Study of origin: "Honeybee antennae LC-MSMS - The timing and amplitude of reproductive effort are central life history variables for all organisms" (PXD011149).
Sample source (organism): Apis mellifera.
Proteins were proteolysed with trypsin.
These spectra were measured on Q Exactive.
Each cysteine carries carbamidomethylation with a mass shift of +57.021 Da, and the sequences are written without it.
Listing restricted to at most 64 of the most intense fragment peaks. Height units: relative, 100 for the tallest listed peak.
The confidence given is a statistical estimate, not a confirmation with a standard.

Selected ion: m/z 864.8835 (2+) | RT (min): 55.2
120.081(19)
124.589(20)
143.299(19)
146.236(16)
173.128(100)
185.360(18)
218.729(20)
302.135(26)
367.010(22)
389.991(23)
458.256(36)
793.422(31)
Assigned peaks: y4+ (458.256), a2+ (173.128), imm. F (120.081)
Peptide candidates:
1) SIDDTSNFDEFPDVK - tentative